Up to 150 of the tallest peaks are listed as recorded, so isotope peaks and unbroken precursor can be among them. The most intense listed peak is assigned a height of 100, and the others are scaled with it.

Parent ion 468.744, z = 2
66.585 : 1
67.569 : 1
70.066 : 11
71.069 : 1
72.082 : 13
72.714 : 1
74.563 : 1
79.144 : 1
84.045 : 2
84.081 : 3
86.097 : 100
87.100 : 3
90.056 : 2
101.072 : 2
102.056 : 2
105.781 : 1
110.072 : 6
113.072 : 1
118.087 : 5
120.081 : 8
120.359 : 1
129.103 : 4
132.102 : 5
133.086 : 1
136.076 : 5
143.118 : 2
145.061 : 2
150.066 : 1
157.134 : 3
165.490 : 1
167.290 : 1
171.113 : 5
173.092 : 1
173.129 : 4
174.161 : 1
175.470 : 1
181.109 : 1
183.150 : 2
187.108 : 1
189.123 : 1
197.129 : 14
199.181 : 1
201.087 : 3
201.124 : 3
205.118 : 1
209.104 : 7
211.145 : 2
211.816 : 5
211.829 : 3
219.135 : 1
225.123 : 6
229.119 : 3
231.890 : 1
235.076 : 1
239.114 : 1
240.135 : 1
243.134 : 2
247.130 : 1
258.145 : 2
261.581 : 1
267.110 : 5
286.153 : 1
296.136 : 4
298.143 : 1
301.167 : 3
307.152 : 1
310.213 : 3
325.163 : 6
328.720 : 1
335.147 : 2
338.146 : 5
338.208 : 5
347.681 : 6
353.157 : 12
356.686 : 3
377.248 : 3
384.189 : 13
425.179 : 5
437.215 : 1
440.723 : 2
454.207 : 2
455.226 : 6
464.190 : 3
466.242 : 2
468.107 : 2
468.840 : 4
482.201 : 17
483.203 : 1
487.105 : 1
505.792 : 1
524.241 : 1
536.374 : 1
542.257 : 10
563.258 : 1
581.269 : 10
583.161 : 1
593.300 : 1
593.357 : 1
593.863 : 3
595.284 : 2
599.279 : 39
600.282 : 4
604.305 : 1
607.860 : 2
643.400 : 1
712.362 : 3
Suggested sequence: (pyro)-QLLGSAHEV
ID confidence: 99%
Chemical formula: C41H65N11O14
Theoretical neutral mass: 935.4712 Da
Intensity explained: 67%
Backbone bonds with an ion: 7 of 8
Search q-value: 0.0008
Protein: Spectrin alpha chain, non-erythrocytic 1 (SPTAN1, Q13813)
Location: 1227-1235
Taxon: Homo sapiens
Observed mass: 935.473 Da
Stretches of unproven order: Q1-L2
Assigned peaks: 86.10 imm L/I | 599.28 y6 | 197.13 a2 | 384.19 y3 | 72.08 imm V | 353.16 GSAH internal | 542.26 y5 | 581.27 y6-H2O | 209.10 AH internal | 455.23 y4 | 225.12 b2 | 347.68 y7-H2O++ | 110.07 imm H | 267.11 HE internal | 171.11 LG internal | 425.18 SAHE internal | 338.21 b3 | 118.09 y1 | 338.15 AHE internal | 600.28 y6 M+1 | 296.14 SAH internal | 356.69 y7++ | 712.36 y7 | 229.12 y2-H2O | 87.10 imm L/I M+1 | 310.21 a3 | 84.05 a1 | 143.12 LG-CO internal | 101.07 imm Q | 102.06 imm E | 145.06 GS internal | 258.15 LGS internal | 247.13 y2 | 181.11 AH-CO internal | 240.14 LGS-H2O internal | 437.22 y4-H2O | 239.11 HE-CO internal

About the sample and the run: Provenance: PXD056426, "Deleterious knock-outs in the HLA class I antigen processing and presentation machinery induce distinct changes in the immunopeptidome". organism=Homo sapiens. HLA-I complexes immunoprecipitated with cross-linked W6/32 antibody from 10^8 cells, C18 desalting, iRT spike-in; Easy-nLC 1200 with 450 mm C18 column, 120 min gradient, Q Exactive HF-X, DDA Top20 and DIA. Experimental condition: strain: HAP1; material: cultured cells; extract: HLA class I immunopeptides (W6/32 immunoprecipitation). No protease was used to prepare these peptides. Fragment ions were generated by HCD.